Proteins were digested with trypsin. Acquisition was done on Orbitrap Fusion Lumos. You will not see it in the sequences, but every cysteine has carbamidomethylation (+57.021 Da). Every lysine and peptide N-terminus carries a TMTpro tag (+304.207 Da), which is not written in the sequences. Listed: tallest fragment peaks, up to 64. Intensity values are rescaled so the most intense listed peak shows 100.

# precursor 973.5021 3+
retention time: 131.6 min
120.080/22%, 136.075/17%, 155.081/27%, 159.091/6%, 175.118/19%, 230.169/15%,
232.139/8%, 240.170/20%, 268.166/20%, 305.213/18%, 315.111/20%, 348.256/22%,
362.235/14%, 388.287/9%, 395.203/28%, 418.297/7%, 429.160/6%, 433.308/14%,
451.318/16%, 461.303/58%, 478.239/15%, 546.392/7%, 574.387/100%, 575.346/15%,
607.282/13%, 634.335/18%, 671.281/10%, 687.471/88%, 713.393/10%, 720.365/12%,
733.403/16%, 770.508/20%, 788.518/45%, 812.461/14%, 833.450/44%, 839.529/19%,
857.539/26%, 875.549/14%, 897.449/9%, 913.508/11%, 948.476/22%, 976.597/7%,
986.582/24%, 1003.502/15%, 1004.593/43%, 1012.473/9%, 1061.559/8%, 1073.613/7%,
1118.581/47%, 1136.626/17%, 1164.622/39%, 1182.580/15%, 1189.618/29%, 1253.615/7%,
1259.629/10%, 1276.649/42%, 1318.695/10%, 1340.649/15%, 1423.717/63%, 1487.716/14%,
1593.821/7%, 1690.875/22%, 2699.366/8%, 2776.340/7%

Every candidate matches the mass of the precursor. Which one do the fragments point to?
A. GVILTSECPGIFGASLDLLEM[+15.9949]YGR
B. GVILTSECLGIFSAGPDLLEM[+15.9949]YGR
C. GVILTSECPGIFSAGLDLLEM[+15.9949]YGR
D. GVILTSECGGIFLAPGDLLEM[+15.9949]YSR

Choice C, GVILTSECPGIFSAGLDLLEM[+15.9949]YGR. b and y ions that find a matching peak: 17 for A, 14 for B, 19 for C and 9 for D.

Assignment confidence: 99%
Ions assigned: imm F (120.08), imm Y (136.08), internal PG (155.08), y1 (175.12), y2 (232.14), internal PGI (268.17), cleaved tag (305.21), internal CPG (315.11), b1 (362.24), y3 (395.20), a2 (433.31), b2 (461.30), y4-CH4SO (478.24), a3 (546.39), b3 (574.39), y5-CH4SO (607.28), y5 (671.28), b4 (687.47), y6-CH4SO (720.37), b5-H2O (770.51), b5 (788.52), y7-CH4SO (833.45), b6-H2O (857.54), b6 (875.55), y7 (897.45), y8-CH4SO (948.48), a7 (976.60), b7-H2O (986.58), b7 (1004.59), y8 (1012.47), y9-CH4SO (1061.56), y10-CH4SO (1118.58), a8 (1136.63), b8 (1164.62), y10 (1182.58), y11-CH4SO (1189.62), y11 (1253.62), y12-CH4SO (1276.65), b10 (1318.70), y12 (1340.65), y13-CH4SO (1423.72), y13 (1487.72), y15-CH4SO (1593.82), y16-CH4SO (1690.88)